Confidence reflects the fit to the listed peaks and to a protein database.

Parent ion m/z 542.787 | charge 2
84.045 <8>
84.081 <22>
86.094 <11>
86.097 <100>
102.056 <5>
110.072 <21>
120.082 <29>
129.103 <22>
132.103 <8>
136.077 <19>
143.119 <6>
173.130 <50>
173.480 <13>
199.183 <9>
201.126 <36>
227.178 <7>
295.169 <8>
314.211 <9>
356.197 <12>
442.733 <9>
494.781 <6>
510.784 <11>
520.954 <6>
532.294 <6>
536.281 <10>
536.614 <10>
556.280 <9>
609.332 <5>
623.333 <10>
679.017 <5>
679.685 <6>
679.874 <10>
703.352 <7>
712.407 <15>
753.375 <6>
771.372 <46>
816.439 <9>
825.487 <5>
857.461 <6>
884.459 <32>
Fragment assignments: 132.103 [y1 +L] | 356.197 [y3 +HS] | 556.280 [y5 +AE] | 771.372 [y7 +SQ] | 884.459 [y8 +I] | 442.733 [y8(2+)] | 201.126 [b2 +SL] | 314.211 [b3 +I] | 173.130 [a2] | 199.183 [int. LI-28] | 227.178 [int. LI] | 84.045 [immonium E-18] | 86.097 [immonium L/I] | 102.056 [immonium E] | 110.072 [immonium H]
Assignment: SLISQAEHSL 99%
Elemental formula: C46H77N13O17; Calculated monoisotopic mass: 1083.5560 Da; Intensity explained: 58%; Taxon: Homo sapiens

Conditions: The sample originates from Homo sapiens. Sample conditions: run type: fraction series; strain: SK-N-MC expressing HLA-A*02:01; material: cells; health: Ewing sarcoma; treatment: interferon gamma; dose: 100 IU/mL; time: 24 h; extract: HLA class I peptides (bb7.2 immunoprecipitation); fraction: 5. A protease was not used on the sample before the peptides were measured. Instrument and fragmentation method: Orbitrap Fusion, HCD.